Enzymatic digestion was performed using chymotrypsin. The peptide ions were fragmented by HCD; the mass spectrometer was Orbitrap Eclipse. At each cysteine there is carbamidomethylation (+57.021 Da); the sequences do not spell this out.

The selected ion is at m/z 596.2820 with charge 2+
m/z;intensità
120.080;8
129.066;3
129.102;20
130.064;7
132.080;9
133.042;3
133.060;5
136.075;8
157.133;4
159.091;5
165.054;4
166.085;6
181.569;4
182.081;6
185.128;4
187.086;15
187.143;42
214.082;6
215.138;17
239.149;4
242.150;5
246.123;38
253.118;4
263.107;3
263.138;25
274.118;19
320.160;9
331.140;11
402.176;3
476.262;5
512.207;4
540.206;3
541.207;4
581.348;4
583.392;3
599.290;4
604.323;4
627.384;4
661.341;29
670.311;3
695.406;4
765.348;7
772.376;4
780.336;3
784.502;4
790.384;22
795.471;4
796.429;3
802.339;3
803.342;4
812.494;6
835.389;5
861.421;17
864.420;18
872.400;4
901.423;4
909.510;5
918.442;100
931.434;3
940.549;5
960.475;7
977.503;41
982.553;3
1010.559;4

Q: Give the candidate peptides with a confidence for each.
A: SWGAEGQRPGF - 0.99

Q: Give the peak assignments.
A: immonium F at 120.080, GA internal at 129.066, immonium W at 159.091, y1+ at 166.085, a2+ at 246.123, b2+ at 274.118, y3+ at 320.160, b3+ at 331.140, b4+ at 402.176, y4+ at 476.262, y5+ at 604.323, y6+ at 661.341, y7-H2O+ at 772.376, y7+ at 790.384, y8+ at 861.421, b8+ at 872.400, y9-NH3+ at 901.423, y9+ at 918.442

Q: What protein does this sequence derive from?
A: Myelin basic protein (MBP, P02686), residues 249 to 259.

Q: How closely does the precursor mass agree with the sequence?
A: Expected m/z 596.2807; deviation +2.2 ppm.

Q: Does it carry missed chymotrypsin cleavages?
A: The chain stayed uncut after W2, which makes 1.